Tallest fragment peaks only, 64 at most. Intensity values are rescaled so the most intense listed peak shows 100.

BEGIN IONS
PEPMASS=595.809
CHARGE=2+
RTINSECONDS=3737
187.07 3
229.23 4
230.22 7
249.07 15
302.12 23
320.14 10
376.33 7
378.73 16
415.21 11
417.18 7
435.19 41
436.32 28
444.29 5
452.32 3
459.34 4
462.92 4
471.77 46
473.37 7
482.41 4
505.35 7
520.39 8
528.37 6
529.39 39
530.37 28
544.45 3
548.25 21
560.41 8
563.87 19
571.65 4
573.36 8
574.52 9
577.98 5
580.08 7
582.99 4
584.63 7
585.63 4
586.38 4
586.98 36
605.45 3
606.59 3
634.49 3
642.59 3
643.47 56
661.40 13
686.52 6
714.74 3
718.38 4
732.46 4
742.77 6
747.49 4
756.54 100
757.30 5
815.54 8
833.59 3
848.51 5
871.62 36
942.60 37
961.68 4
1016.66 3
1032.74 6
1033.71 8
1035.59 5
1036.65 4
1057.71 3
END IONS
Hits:
1. (tmt)-QTALLDADD: 99%
Chemical formula: C47[13C]4H84N11[15N]O20 | Calculated mass: 1189.6029 Da | Backbone bonds with an ion: 8 of 8 | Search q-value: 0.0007 | Protein: Recombining binding protein suppressor of hairless (RBPJ, Q06330) | Taxon: Homo sapiens | Neutral mass: 1189.603 Da | Termini: one end was not made by the enzyme | Order not fixed by the main ion series: none
Fragment ions:
249.07	y2
302.12	y3-H2O
320.14	y3
417.18	y4-H2O
435.19	y4
459.34	b2
530.37	b3
548.25	y5
586.98	precursor-H2O 2+
643.47	b4
661.40	y6
732.46	y7
756.54	b5
833.59	y8
871.62	b6
942.60	b7
1057.71	b8

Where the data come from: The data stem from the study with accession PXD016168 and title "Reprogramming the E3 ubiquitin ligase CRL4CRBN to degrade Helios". This sample is of Homo sapiens origin. Sample conditions: run type: fraction series; strain: Jurkat; material: cells; health: T-cell acute lymphoblastic leukemia cell line; time: 4 hours; tmt channels: vehicle (DMSO) x3, ALV1 1 µM, ALV2 1 µM; fraction: 16. enzyme=trypsin. Precursors were fragmented using CID; instrument: Orbitrap Fusion Lumos. MS2 resolution: low (0.5 m/z tolerance).